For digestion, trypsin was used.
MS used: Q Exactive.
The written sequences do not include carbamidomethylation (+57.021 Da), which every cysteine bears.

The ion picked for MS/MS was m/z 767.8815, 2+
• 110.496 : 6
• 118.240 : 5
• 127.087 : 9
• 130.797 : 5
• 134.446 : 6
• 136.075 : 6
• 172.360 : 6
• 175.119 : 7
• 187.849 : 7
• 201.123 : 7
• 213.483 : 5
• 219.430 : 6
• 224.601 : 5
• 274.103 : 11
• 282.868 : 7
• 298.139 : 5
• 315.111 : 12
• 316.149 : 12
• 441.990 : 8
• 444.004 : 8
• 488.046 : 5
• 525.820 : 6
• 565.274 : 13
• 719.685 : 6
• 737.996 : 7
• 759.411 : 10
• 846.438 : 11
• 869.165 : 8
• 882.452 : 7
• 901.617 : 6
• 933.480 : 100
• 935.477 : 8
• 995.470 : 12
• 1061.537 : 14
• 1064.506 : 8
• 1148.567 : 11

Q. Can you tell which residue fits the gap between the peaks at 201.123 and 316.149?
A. Here the gap is 115.026, a match for aspartate (D) with its residue mass of 115.027.

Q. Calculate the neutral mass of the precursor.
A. The value is 1533.748 Da, the product of (m/z − 1.00728) and 2.

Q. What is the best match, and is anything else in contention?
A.
- LSDASQPSAIATSMR: secure

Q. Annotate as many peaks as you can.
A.
y1: 175.119
b2: 201.123
int SDA: 274.103
b3-18: 298.139
b3: 316.149
y5: 565.274
y9: 933.480
y10: 1061.537
y11: 1148.567